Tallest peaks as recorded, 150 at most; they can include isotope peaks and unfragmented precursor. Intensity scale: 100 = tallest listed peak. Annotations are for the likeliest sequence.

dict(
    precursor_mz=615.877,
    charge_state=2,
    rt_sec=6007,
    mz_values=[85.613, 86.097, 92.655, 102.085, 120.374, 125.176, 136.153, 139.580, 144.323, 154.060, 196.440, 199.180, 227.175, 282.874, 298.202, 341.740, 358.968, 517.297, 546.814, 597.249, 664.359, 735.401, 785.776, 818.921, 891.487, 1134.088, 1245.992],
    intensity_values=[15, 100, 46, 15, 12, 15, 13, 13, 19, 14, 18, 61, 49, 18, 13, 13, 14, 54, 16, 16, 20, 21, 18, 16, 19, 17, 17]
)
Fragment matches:
y5	517.297
y6	664.359
y7	735.401
y9	891.487
b2	227.175
a2	199.180
immonium L/I	86.097
Plausible peptides:
  ILIGVAFPTATK, 90%
Bonds covered: 5 of 11
Protein: protein-arginine deiminase (PADI1, A0A671YIK1)
Protein positions: 456-467
Precursor neutral mass: 1229.739 Da

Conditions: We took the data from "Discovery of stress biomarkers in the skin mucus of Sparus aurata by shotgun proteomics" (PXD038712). In terms of species, the sample is from Sparus aurata. Experimental condition: material: skin mucus; treatment: hypoxia. Digestion: trypsin. Spectra were acquired on Q Exactive.